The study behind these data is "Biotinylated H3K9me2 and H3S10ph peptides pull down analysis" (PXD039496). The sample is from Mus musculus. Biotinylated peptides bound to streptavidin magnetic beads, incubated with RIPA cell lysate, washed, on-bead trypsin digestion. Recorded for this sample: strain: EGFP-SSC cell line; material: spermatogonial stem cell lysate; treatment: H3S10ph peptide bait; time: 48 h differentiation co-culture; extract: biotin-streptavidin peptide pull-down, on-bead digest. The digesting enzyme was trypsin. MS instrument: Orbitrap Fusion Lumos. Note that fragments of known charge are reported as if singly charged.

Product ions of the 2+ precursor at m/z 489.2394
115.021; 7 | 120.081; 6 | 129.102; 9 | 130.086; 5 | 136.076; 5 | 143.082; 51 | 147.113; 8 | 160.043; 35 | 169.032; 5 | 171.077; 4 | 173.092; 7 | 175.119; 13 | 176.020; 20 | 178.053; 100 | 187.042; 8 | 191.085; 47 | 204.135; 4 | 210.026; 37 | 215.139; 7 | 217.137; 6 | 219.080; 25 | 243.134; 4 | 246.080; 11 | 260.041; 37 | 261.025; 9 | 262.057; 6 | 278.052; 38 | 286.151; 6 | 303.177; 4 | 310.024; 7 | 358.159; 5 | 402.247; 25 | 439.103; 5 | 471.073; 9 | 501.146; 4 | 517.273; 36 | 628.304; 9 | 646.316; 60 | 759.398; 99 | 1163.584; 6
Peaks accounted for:
  175.119 y1
  303.177 y2
  402.247 y3
  517.273 y4
  646.316 y5
  759.398 y6
  219.080 b2
  286.151 y2-NH3
  628.304 y5-H2O
  191.085 a2
  215.139 int(LE-CO)
  243.134 int(LE)
  358.159 int(LED)
Likeliest peptide: SMLEDVQR
Estimated confidence: 0.99
Mods: none
Monoisotopic mass: 976.4648 Da
Error: -0.5 ppm
Cleavages seen: 6 of 7
Stretches of unproven order: S1-M2